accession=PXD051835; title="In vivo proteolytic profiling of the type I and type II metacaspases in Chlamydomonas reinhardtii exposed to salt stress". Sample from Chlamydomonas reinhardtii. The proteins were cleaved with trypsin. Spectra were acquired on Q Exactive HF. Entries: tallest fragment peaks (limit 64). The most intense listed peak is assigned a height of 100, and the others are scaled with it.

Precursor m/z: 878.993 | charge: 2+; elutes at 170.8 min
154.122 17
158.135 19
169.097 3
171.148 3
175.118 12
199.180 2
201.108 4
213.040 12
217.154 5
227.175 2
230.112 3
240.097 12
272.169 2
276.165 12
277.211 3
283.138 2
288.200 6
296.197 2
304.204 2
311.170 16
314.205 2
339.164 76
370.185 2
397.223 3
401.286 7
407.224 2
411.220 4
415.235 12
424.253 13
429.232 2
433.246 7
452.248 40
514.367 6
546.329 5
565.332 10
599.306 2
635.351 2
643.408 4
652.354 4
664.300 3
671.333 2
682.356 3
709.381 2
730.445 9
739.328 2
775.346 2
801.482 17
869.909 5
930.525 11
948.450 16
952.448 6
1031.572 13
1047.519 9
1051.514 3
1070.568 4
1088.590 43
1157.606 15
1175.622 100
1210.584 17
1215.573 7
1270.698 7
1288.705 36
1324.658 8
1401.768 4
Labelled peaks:
175.118  y1
199.180  internal LL-CO
227.175  internal LL
240.097  b2-NH3
288.200  y2
296.197  internal LLS-H2O
314.205  internal LLS
339.164  b3-NH3
401.286  y3
452.248  b4-NH3
514.367  y4
565.332  b5-NH3
643.408  y5
652.354  b6-NH3
709.381  b7-NH3
730.445  y6
801.482  y7
930.525  y8
1031.572  y9
1070.568  y10-H2O
1088.590  y10
1157.606  y11-H2O
1175.622  y11
1270.698  y12-H2O
1288.705  y12
1401.768  y13
Peptide: QQVLLSGTEASEIILR (0.99)
Modified residues: none; Calculated monoisotopic mass: 1755.9731 Da; Explained intensity: 65%; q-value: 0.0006; Species: Chlamydomonas reinhardtii; Observed mass: 1755.971 Da; Residues the ladder does not order: Q1-V3